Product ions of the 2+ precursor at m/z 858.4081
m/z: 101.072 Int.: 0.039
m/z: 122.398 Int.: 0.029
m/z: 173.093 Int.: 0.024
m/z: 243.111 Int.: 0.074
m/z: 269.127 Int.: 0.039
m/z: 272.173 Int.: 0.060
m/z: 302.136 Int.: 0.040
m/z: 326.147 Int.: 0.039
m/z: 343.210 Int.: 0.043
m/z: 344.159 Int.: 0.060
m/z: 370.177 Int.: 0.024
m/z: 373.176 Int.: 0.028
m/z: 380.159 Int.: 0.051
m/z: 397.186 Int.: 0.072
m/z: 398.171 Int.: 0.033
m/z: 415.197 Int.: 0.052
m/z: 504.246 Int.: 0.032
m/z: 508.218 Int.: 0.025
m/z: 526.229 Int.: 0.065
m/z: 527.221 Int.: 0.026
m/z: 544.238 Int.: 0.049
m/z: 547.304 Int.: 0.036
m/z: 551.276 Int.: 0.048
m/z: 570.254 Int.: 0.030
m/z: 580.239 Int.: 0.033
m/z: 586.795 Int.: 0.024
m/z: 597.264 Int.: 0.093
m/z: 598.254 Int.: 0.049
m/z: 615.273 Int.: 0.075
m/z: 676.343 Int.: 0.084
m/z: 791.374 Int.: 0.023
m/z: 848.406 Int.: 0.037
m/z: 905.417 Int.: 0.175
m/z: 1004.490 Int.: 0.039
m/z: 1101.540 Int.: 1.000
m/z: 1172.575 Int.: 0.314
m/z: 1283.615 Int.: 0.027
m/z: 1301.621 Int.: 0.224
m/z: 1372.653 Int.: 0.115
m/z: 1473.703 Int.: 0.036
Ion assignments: [(101.072, "imm Q"), (173.093, "int. TA"), (243.111, "b3"), (272.173, "y2"), (302.136, "int. TAE"), (326.147, "b4-H2O"), (343.210, "y3"), (344.159, "b4"), (373.176, "int. TAEA"), (397.186, "b5-H2O"), (398.171, "b5-NH3"), (415.197, "b5"), (526.229, "b6-H2O"), (527.221, "b6-NH3"), (544.238, "b6"), (547.304, "y5"), (551.276, "y11 2+"), (586.795, "y12 2+"), (597.264, "b7-H2O"), (598.254, "b7-NH3"), (615.273, "b7"), (676.343, "y6"), (791.374, "y7"), (848.406, "y8"), (905.417, "y9"), (1004.490, "y10"), (1101.540, "y11"), (1172.575, "y12"), (1283.615, "y13-H2O"), (1301.621, "y13"), (1372.653, "y14"), (1473.703, "y15")]
Proposed peptide: GGQTAEAPVGGDEGFAPR 0.99
Monoisotopic mass: 1714.7911 Da
Bonds covered: 13 of 17
Protein: Single-stranded DNA-binding protein (C3Y92_14690, A0A4P6HNZ7)
Position in protein: 116-133

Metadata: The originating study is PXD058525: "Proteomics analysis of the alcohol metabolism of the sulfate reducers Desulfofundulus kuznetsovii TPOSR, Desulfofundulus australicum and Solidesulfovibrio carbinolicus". Conditions of this sample: material: cells; genotype: wild type; treatment: electron donor: ethanol; dose: 20 mM; medium: sulfate basal medium with cobalt and vitamin B12; time: mid-exponential phase. Peptides were produced with trypsin as the protease. Acquired on Orbitrap Exploris 480 with HCD.